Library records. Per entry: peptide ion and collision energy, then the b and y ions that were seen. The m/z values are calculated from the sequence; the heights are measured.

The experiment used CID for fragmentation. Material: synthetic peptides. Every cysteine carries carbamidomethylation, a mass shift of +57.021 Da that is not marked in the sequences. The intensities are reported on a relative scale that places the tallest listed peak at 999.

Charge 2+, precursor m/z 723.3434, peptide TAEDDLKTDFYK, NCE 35
302.135 : 42 b3
310.176 : 85 y2
387.187 : 11 b7^2
401.211 : 21 y6^2
417.162 : 64 b4
437.711 : 42 b8^2
457.245 : 446 y3
457.753 : 138 y7^2
495.225 : 53 b9^2
515.266 : 149 y8^2
532.189 : 159 b5
572.271 : 457 y4
637.301 : 999 y10^2
645.273 : 191 b6
650.291 : 85 b11^2
672.820 : 489 y11^2
673.319 : 819 y5
773.368 : 64 b7
801.414 : 478 y6
874.415 : 85 b8
914.498 : 457 y7
989.442 : 510 b9
1029.525 : 308 y8
1136.511 : 159 b10
1144.552 : 319 y9
1273.595 : 181 y10
1299.574 : 223 b11

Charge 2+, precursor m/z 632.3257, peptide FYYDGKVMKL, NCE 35
260.197 : 280 y2
309.704 : 20 y5^2
311.139 : 420 b2
338.215 : 90 y6^2
391.237 : 380 y3
395.728 : 50 y7^2
437.211 : 20 b7^2
474.202 : 100 b3
477.260 : 310 y8^2
490.306 : 100 y4
502.731 : 90 b8^2
558.792 : 220 y9^2
566.778 : 709 b9^2
589.229 : 270 b4
618.401 : 80 y5
646.251 : 10 b5
675.422 : 260 y6
774.346 : 90 b6
790.449 : 310 y7
873.414 : 130 b7
953.512 : 999 y8
1004.455 : 330 b8
1116.576 : 30 y9
1132.550 : 40 b9

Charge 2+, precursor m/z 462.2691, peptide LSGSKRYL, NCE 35
201.123 : 40 b2
295.165 : 20 y2
333.700 : 20 y5^2
362.211 : 390 y6^2
396.722 : 170 b7^2
405.727 : 999 y7^2
451.266 : 60 y3
579.361 : 50 y4
629.373 : 20 b6
666.393 : 40 y5
723.415 : 170 y6
792.436 : 20 b7
810.447 : 50 y7

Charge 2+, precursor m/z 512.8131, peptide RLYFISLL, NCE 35
245.186 : 444 y2
332.218 : 611 y3
390.724 : 111 b6^2
433.256 : 333 b3
445.302 : 111 y4
447.266 : 999 b7^2
580.324 : 139 b4
592.370 : 55 y5
693.408 : 999 b5
780.440 : 916 b6
893.524 : 721 b7

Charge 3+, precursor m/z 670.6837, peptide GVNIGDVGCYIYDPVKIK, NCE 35
271.140 : 70 b3
384.224 : 70 b4
441.246 : 10 b5
584.413 : 10 y5
649.844 : 10 y10^2
655.341 : 20 b7
678.355 : 40 y11^2
727.889 : 50 y12^2
785.403 : 100 y13^2
813.913 : 999 y14^2
870.455 : 160 y15^2
875.927 : 10 b16^2
927.477 : 410 y16^2

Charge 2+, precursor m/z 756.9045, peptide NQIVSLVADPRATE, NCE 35
243.109 : 40 b2
356.193 : 100 b3
455.261 : 80 b4
476.246 : 10 y4
542.293 : 30 b5
573.299 : 999 y5
632.854 : 20 b12^2
655.377 : 80 b6
683.378 : 100 b13^2
688.326 : 380 y6
825.483 : 190 b8
858.432 : 300 y8
940.510 : 250 b9
971.516 : 70 y9
1058.548 : 220 y10
1157.616 : 130 y11
1193.664 : 20 b11
1264.701 : 20 b12
1270.700 : 60 y12

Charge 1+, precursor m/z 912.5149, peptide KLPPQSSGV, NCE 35
574.283 : 40 y6
671.336 : 999 y7
738.414 : 10 b7
784.420 : 60 y8

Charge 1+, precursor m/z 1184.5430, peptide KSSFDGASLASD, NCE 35
450.235 : 30 b4
492.230 : 20 y5
563.267 : 10 y6
565.262 : 779 b5
620.289 : 30 y7
622.283 : 40 b6
693.320 : 320 b7
735.316 : 30 y8
780.352 : 190 b8
882.384 : 30 y9
893.436 : 679 b9
964.473 : 999 b10
969.416 : 60 y10
1051.505 : 579 b11
1056.448 : 70 y11